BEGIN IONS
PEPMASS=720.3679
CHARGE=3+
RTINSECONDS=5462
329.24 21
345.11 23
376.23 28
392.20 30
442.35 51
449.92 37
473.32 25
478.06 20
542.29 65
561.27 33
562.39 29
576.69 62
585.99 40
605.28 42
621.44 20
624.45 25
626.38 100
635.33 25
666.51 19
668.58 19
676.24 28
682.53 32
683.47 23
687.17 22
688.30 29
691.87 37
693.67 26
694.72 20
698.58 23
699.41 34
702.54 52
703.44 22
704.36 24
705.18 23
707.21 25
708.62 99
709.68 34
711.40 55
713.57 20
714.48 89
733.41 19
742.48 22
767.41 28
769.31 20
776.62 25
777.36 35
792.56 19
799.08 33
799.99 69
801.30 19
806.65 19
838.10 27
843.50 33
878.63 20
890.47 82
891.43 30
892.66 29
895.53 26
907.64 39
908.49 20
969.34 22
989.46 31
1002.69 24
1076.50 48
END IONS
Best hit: [TMT6plex]-SVEHTDGQSVLTDSLWR, probability 99%
Modified residues: a TMT 6/10/11-plex tag on the N-terminus
Monoisotopic mass: 2158.0858 Da
Precursor error: -1.8 ppm
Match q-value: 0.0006
Interpreted peaks:
| m/z | ion |
|---|---|
| 561.27 | y4 |
| 676.24 | y5 +D |
| 777.36 | y6 +T |
| 890.47 | y7 +L |
| 989.46 | y8 +V |
| 1076.50 | y9 +S |
| 392.20 | b5^2 |
| 449.92 | b6^2 +D |
| 542.29 | b8^2 +GQ |
| 585.99 | b9^2 +S |
| 635.33 | b10^2 +V |
| 691.87 | b11^2 +L |
| 742.48 | b12^2 +T |
| 799.99 | b13^2 +D |
| 843.50 | b14^2 +S |
| 733.41 | b12-18^2 |
| 714.48 | p-18^3 |
| 891.43 | y7 M+1 |

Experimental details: The sample material stems from Homo sapiens. Enzyme: trypsin. MS/MS on Orbitrap Fusion, fragmentation by CID. Fragments were measured at unit resolution, so match them within 0.5 m/z.